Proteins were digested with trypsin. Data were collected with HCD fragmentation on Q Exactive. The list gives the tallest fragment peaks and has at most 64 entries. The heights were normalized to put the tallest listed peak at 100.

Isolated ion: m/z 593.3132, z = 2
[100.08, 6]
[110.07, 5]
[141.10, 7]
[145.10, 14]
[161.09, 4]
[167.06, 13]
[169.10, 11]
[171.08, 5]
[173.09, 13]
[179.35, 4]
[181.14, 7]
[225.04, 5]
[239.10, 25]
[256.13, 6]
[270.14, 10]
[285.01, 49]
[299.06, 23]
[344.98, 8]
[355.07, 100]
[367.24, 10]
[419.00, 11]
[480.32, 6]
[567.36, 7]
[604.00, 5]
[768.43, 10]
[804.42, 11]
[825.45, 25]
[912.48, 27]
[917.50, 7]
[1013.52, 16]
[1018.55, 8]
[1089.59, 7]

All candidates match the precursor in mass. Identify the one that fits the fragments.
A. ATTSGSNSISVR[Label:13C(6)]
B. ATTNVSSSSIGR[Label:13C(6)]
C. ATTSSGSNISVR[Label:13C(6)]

A fits best. b and y ions that find a matching peak: 9 for A, 4 for B and 7 for C.

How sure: near certain, 99%
Marked peaks:
y1: 181.14
y3: 367.24
y4: 480.32
y5: 567.36
y7: 768.43
y8: 825.45
y9: 912.48
y10: 1013.52
b2: 173.09
b3-H2O: 256.13
a2: 145.10